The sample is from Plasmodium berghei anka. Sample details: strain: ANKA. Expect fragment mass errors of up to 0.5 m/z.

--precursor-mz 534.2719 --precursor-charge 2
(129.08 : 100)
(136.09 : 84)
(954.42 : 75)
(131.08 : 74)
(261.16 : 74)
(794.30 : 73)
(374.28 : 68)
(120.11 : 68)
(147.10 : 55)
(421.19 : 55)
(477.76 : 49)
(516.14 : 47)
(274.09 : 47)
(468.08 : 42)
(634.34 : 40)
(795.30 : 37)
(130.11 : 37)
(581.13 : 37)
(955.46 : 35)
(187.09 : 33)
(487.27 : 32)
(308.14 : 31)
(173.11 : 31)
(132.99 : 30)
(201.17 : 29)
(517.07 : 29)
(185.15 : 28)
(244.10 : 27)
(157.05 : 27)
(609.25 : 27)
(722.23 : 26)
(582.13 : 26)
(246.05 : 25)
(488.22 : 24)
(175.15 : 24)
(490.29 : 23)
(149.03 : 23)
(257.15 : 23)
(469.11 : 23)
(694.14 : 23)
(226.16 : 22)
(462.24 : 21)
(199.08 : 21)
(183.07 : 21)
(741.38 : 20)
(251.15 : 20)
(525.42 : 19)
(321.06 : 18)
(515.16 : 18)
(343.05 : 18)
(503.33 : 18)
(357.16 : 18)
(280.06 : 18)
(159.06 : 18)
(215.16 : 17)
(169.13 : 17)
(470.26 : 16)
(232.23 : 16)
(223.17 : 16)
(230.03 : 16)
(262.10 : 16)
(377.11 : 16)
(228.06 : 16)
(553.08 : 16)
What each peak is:
m/z 129.08: y1-H2O
m/z 954.42: y7
m/z 261.16: y2
m/z 794.30: y6
m/z 374.28: y3
m/z 120.11: Imm-F
m/z 147.10: y1
m/z 477.76: y7++
m/z 274.09: b2
m/z 634.34: y5
m/z 795.30: y6 isotope
m/z 581.13: b4
m/z 955.46: y7 isotope
m/z 487.27: y4
m/z 244.10: y2-NH3 or y4++
m/z 246.05: a2
m/z 694.14: b5
m/z 525.42: parent-H2O++
m/z 357.16: y3-NH3
Proposed peptide: IC[Carbamidomethyl]C[Carbamidomethyl]FILNK (confident)
Formula: C47H78N12O12S2
Backbone bonds with an ion: 7 of 7
Observed mass: 1066.529 Da
Order taken from the database: none